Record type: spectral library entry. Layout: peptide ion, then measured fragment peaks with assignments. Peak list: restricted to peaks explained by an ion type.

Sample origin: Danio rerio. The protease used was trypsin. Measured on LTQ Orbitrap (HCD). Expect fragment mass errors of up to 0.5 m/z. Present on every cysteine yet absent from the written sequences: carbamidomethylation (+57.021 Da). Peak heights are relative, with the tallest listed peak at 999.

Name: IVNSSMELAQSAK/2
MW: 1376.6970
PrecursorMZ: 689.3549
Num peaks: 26
130.2 83 y1-NH3
147.1 160 y1
185.2 871 a2
213.2 596 b2
305.2 78 y3
327.1 154 b3
433.2 138 y4
483.3 98 b5-H2O
504.3 356 y5
617.3 242 y6
728.4 128 y7-H2O
746.4 343 y7
747.4 212 y7+i
877.5 346 y8
946.4 60 y9-H2O
964.4 510 y9
965.6 225 y9+i
1033.4 80 y10-H2O
1051.5 531 y10
1052.5 105 y10+i
1148.6 202 y11-NH3
1149.6 63 y11-NH3+i
1165.5 999 y11
1166.6 391 y11+i
1264.6 98 y12
1265.7 74 y12+i
Probability: 99%

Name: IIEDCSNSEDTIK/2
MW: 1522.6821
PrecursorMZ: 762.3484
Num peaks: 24
129.1 54 y1-H2O
147.1 114 y1
199.1 999 a2
227.1 532 b2
243.2 50 y2-NH3
361.2 144 y3
471.2 46 b4
476.4 107 y4
649.3 83 y11^2
692.3 196 y6
806.3 211 y7
893.5 295 y8
894.4 77 y8+i
1036.4 63 y9-NH3
1053.4 318 y9
1054.4 86 y9+i
1168.5 517 y10
1169.4 156 y10+i
1246.4 51 b11-H2O
1279.5 180 y11-H2O
1280.6 105 y11-H2O+i
1297.5 849 y11
1298.5 466 y11+i
1410.5 57 y12
Probability: 99%